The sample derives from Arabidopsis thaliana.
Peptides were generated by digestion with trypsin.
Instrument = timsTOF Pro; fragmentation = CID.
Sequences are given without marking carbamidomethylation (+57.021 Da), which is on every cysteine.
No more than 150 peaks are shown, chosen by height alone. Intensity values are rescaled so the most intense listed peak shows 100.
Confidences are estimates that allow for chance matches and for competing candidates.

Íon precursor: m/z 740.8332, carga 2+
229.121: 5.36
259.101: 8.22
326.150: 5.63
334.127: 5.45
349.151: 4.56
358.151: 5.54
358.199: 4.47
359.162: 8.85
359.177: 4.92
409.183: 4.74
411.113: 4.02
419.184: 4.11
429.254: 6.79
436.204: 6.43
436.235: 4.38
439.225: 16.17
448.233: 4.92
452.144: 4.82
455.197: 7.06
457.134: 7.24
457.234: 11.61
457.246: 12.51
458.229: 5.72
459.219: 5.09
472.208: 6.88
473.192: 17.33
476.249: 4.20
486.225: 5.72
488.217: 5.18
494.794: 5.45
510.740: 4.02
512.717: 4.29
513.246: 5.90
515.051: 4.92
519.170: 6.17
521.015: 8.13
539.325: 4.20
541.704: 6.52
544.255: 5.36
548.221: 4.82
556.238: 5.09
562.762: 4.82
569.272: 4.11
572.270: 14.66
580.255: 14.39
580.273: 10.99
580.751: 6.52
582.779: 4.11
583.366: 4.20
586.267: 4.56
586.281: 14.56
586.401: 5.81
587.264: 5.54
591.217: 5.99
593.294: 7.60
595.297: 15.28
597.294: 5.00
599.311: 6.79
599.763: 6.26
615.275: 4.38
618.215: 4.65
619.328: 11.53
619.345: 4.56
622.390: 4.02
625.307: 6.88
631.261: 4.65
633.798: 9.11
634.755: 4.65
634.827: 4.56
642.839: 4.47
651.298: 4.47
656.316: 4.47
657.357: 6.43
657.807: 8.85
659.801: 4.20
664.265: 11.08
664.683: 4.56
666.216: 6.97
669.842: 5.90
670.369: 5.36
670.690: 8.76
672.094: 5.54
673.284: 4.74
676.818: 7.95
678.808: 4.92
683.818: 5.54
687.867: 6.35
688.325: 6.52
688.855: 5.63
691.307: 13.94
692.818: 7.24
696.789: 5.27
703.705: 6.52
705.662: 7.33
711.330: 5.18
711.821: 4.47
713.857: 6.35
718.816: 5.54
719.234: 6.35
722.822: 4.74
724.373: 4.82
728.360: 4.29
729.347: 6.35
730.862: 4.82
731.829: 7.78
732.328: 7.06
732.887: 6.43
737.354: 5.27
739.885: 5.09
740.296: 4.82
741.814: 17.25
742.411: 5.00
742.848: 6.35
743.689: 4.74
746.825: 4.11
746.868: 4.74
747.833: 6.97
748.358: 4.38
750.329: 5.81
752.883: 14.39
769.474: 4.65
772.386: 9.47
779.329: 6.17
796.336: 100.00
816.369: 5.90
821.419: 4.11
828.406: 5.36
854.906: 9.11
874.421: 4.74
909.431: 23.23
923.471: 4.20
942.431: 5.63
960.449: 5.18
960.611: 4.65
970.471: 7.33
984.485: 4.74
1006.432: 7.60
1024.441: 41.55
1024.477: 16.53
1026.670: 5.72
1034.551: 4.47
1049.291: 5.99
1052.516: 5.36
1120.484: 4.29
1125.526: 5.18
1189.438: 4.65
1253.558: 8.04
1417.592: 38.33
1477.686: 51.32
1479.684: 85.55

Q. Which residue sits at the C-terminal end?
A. Arginine, i.e. R.

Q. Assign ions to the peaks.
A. {"436.204": "y3", "580.255": "y5", "796.336": "y7", "909.431": "y8", "1024.441": "y9", "691.307": "y12^2", "229.121": "b2", "457.234": "b4", "572.270": "b5", "772.386": "b7", "1006.432": "y9-18", "439.225": "b4-18", "731.829": "prec-18^2", "473.192": "EEVD internal", "732.328": "prec-18^2 isotope"}

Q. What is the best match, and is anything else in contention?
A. VEEVDLSEGSTCR
Certainty: firm, 99%
Other possibilities: none

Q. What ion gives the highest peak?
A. The ion at m/z 796.336 is y7, corresponding to the last 7 residues (SEGSTCR), charge 1+.

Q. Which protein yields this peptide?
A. Trihelix transcription factor ENAP2 (ENAP2, Q9FFG0), residues 165 to 177 (other genes whose proteins hold it: 3).

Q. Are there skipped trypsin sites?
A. No missed cleavages.